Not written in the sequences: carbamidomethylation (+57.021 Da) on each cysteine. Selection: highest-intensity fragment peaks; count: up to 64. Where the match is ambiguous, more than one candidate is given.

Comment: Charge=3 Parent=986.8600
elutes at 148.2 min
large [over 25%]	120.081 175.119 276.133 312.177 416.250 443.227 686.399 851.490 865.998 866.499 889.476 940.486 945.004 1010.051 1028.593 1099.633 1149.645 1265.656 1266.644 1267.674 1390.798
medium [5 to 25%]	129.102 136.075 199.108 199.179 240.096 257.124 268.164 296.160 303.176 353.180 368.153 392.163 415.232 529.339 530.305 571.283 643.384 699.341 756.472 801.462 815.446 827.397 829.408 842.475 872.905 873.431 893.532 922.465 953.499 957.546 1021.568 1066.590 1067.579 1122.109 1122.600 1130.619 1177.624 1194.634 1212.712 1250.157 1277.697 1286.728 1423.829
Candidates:
1. [Gln->pyro-Glu]-QLAFQQQLLQMQQLQQQHLLNLQR, 99%
Modified residues: cyclisation to pyroglutamate on the N-terminus; Formula: C130H212N40O37S; Intensity explained: 48%; Backbone bonds with an ion: 17 of 23; Protein's organism: Homo sapiens; Residues the ladder does not order: Q1-A3, M11-Q13, N21-L22
Explained peaks: 120.081 (imm. F), 175.119 (y1), 257.124 (int(QQ)), 268.164 (a3), 276.133 (int(FQ)), 296.160 (b3), 303.176 (y2), 415.232 (a4), 443.227 (b4), 530.305 (y4), 571.283 (b5), 643.384 (y5), 699.341 (b6), 756.472 (y6), 815.446 (y13-NH3(2+)), 827.397 (b7), 889.476 (y14(2+)), 893.532 (y7), 922.465 (b8-H2O), 940.486 (b8), 945.004 (y15-NH3(2+)), 953.499 (y15(2+)), 1010.051 (y16(2+)), 1066.590 (y17(2+)), 1122.109 (y18-NH3(2+)), 1130.619 (y18(2+)), 1149.645 (y9), 1194.634 (y19(2+)), 1250.157 (y20-NH3(2+)), 1277.697 (y10), 1390.798 (y11)

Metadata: Sample source (organism): Homo sapiens. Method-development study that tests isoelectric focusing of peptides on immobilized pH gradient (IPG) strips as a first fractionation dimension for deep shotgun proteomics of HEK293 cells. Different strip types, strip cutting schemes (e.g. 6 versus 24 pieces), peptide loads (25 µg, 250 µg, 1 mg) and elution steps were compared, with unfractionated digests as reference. Sample details: run type: fraction series; strain: HEK293; material: cells; dose: 1 mg peptide; fraction: 06. For digestion, trypsin was used. Peptide fragmentation: HCD.